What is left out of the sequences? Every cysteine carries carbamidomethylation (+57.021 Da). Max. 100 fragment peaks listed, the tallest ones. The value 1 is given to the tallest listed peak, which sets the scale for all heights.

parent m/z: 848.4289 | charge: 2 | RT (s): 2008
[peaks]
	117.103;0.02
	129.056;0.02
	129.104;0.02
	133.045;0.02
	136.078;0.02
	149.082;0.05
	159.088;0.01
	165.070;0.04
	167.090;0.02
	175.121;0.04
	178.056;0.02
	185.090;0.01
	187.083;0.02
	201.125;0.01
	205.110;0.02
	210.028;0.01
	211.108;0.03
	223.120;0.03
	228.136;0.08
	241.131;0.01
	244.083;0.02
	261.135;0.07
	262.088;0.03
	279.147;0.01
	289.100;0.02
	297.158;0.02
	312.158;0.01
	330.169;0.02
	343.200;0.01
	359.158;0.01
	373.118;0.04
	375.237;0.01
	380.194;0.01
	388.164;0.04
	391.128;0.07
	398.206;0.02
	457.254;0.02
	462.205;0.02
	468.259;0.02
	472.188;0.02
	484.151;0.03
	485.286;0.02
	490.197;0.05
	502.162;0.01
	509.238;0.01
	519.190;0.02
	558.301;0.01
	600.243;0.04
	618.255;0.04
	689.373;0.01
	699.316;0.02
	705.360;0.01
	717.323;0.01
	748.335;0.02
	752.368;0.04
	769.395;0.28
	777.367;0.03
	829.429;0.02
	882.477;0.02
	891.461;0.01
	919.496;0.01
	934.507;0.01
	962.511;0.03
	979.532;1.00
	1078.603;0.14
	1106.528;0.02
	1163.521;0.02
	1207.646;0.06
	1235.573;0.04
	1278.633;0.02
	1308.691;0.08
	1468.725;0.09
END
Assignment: VQCTEVPIPNTGPQR
Estimated confidence: very strong, 99%
Modifications: only the fixed ones
Mass error: +1.3 ppm
Matched intensity: 73%
Cleavages seen: 10 of 14
Residues whose order the peaks leave open: V1-Q2, P9-N10, G12-Q14
Annotation: [(133.05, "C(cam) immonium"), (175.12, "y1"), (211.11, "b2-NH3"), (228.14, "b2"), (262.09, "internal-CT"), (289.10, "internal-QC"), (312.16, "internal-TEV-H2O"), (330.17, "internal-TEV"), (373.12, "internal-CTE-H2O"), (388.16, "b3"), (391.13, "internal-CTE"), (457.25, "y4"), (472.19, "b4-NH3"), (490.20, "internal-CTEV"), (519.19, "internal-QCTE"), (558.30, "y5"), (600.24, "b5-H2O"), (618.26, "b5"), (699.32, "b6-H2O"), (717.32, "b6"), (752.37, "y7-NH3"), (769.40, "y7"), (882.48, "y8"), (962.51, "y9-NH3"), (979.53, "y9"), (1078.60, "y10"), (1207.65, "y11"), (1308.69, "y12"), (1468.73, "y13")]

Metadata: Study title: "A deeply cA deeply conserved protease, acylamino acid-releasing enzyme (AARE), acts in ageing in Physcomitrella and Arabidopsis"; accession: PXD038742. Sample conditions: organism: Physcomitrella patens. The peptides result from digestion with trypsin. MS used: Q Exactive.